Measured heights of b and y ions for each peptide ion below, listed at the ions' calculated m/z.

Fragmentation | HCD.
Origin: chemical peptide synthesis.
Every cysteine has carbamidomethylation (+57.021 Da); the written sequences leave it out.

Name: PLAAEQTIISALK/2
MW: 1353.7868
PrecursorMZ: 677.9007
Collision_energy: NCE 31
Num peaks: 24
147.113 190 y1
211.144 999 b2
260.197 128 y2
282.181 678 b3
331.234 92 y3
353.218 280 b4
418.266 288 y4
482.261 163 b5
531.350 183 y5
537.314 18 y10++
572.832 18 y11++
610.320 94 b6
629.374 67 y12++
644.434 133 y6
711.367 73 b7
745.482 207 y7
824.451 90 b8
873.540 304 y8
937.535 55 b9
1002.583 368 y9
1073.620 454 y10
1095.604 25 b11
1144.657 930 y11
1257.741 173 y12

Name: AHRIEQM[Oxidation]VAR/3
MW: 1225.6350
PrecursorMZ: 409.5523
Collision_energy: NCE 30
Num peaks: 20
175.119 591 y1
183.106 298 b3++
209.103 836 b2
239.648 60 b4++
246.156 841 y2
304.169 482 b5++
345.224 999 y3
365.204 579 b3
368.198 870 b6++
375.184 36 y6++
441.716 229 b7++
478.288 934 b4
491.250 34 b8++
492.260 360 y4
509.777 761 y8++
578.306 478 y9++
607.331 590 b5
620.318 178 y5
735.390 354 b6
749.361 39 y6

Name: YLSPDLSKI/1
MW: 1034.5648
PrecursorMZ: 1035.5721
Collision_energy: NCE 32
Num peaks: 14
260.197 214 y2
277.155 206 b2
347.229 230 y3
364.187 180 b3
460.313 204 y4
461.239 54 b4
575.340 59 y5
576.266 173 b5
672.393 999 y6
689.350 216 b6
759.425 531 y7
776.383 116 b7
872.509 36 y8
904.477 86 b8